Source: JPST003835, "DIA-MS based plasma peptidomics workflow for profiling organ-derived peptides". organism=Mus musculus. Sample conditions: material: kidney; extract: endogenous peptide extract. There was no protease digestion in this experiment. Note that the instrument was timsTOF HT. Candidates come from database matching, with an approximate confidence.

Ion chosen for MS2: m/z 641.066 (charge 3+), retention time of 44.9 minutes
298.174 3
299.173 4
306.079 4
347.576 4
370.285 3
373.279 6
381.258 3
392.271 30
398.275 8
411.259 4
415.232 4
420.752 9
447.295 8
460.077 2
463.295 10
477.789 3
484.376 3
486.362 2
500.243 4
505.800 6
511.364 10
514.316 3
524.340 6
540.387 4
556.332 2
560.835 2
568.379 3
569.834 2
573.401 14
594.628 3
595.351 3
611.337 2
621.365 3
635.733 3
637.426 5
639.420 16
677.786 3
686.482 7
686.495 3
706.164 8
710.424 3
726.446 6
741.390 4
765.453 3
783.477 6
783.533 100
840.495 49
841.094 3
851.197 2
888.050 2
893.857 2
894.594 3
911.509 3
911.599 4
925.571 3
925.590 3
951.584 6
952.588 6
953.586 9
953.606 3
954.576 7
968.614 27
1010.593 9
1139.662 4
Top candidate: KVAVLGASGGIGQPLSLLLK
Match probability: 99%
Runners-up: -
Mods: none
Backbone bonds with an ion: 15 of 19
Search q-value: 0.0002
Protein: Malate dehydrogenase, mitochondrial (Mdh2, P08249)
Measured neutral mass: 1920.176 Da
Stretches of unproven order: K1-V4
Peak labels:
int(PLS)	298.174
int(IGQ)	299.173
a4	370.285
y3	373.279
y7++	392.271
b4	398.275
int(PLSL)	411.259
b10++	420.752
y8-H2O++	447.295
y4	486.362
b12++	505.800
b5	511.364
a6	540.387
b13-H2O++	560.835
b6	568.379
b13++	569.834
y5	573.401
int(PLSLLL)	637.426
b7	639.420
y6	686.482
b8	726.446
b9-H2O	765.453
b9	783.477
y7	783.533
b10	840.495
b19++	888.050
y8	911.599
a11	925.590
y9-NH3	951.584
y9-NH3 iso1	952.588
b11	953.586
y9	968.614
b12	1010.593